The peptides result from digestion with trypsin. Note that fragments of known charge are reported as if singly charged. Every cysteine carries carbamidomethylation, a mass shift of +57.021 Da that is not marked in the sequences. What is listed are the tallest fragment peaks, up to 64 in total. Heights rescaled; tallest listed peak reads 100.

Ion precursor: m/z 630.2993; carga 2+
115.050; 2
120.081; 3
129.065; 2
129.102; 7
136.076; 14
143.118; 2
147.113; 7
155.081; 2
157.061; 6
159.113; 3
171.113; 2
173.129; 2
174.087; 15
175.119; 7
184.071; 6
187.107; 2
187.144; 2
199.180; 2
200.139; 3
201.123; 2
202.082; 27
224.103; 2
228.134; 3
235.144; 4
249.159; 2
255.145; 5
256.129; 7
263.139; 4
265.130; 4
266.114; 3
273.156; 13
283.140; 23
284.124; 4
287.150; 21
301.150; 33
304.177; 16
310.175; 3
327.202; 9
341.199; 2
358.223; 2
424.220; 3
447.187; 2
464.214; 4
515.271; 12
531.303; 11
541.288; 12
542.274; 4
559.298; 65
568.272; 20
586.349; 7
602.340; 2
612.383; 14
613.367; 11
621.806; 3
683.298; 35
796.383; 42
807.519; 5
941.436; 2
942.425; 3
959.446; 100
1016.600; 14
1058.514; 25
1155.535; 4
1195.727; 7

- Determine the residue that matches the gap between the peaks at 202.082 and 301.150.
  Gap: 99.068 | Match: valine (V) | Residue mass: 99.068

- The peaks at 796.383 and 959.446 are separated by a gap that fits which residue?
  Gap of 163.063 observed, consistent with residue mass 163.063 for tyrosine (Y).

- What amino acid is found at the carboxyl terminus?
  Residue: lysine (K).

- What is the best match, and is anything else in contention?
  NSVYLDGSNYK (high)

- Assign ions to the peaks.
  147.11 [y1 +K], 310.18 [y2 +Y], 424.22 [y3 +N], 568.27 [y5 +GS], 683.30 [y6 +D], 796.38 [y7 +L], 959.45 [y8 +Y], 1058.51 [y9 +V], 202.08 [b2 +NS], 301.15 [b3 +V], 464.21 [b4 +Y], 129.10 [y1-H2O], 941.44 [y8-H2O], 942.43 [y8-NH3], 184.07 [b2-H2O], 283.14 [b3-H2O], 284.12 [b3-NH3], 447.19 [b4-NH3], 174.09 [a2], 273.16 [a3], 159.11 [int SV-CO], 187.11 [int SV], 235.14 [int VY-CO], 263.14 [int VY], 136.08 [imm(Y)]

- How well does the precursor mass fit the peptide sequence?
  A theoretical m/z of 630.2988 puts the error at +0.8 ppm.

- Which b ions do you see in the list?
  b2, b3 and b4.

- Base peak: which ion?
  You are looking at y8 at m/z 959.446, which corresponds to the last 8 residues (YLDGSNYK), charge 1+.

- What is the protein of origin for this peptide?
  Uncharacterized protein LOC104219632 (LOC104219632, A0A1U7VUK2, Nicotiana sylvestris), residues 631 to 641 (not unique: other genes encoding it, 2).